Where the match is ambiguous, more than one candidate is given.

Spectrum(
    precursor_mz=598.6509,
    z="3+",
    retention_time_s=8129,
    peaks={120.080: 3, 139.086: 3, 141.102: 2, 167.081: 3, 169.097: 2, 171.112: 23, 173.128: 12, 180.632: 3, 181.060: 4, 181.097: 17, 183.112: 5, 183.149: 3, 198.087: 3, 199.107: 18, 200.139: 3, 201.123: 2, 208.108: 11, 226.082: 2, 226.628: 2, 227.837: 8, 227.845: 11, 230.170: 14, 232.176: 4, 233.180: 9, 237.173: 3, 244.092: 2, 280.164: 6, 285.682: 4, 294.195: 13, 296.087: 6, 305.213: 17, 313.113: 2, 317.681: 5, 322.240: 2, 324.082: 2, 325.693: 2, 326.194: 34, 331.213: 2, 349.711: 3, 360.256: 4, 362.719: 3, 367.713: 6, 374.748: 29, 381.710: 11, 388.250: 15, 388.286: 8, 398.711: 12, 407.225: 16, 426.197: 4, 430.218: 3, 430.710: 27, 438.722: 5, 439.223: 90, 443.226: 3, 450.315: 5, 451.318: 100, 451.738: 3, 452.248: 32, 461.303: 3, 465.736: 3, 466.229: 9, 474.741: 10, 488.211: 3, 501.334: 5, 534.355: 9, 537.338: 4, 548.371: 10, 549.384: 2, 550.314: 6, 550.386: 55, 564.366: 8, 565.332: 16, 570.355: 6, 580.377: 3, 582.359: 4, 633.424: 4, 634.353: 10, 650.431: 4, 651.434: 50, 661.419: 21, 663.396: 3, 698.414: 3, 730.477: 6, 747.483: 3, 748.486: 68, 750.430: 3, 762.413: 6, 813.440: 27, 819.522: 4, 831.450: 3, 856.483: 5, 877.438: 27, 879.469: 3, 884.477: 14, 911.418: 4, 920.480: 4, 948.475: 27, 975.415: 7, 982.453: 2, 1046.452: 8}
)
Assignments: y1 +K[TMTpro] (451.318), y2 +V (550.386), y3 +T (651.434), y4 +P (748.486), y4(2+) (374.748), y5 +A (819.522), b1 +[TMTpro]-M[Oxidation] (452.248), b2 +L (565.332), b5 +S[Phospho]QD (975.415), b6 +A (1046.452), y3-H2O (633.424), y4-H2O (730.477), b2-CH4SO (501.334), b3-H3PO4 (634.353), b4-H3PO4 (762.413), b5-H3PO4 (877.438), b5-CH4SO (911.418), b6-H3PO4 (948.475), b6-CH4SO (982.453), a2 (537.338), AP-CO internal (141.102), AP internal (169.097), PT-CO internal (171.112), TV-CO internal (173.128), PT-H2O internal (181.097), TV-H2O internal (183.112), PT internal (199.107), TV internal (201.123), QD internal (244.092), cleaved tag (305.213)
Suggested sequence: [TMTpro]-M[Oxidation]LS[Phospho]QDAPTVK[TMTpro]
Estimated probability: 0.99
Other contenders: none
Formula: C62[13C]14H131N14[15N]4O26PS
Theoretical neutral mass: 1792.9291 Da
Precursor mass error: +1.0 ppm
Cleavages seen: 7 of 9
Protein match: Nibrin (NBN, O60934)
Position in protein: 395-404
Stretches of unproven order: S3-D5

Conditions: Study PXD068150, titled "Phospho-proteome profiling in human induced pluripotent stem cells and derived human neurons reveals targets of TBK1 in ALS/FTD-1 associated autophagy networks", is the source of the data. Biological source: Homo sapiens. Sample details: method: TMTpro 18-plex, Orbitrap HCD MS2. Digestion protease: trypsin. Precursor fragmentation: HCD.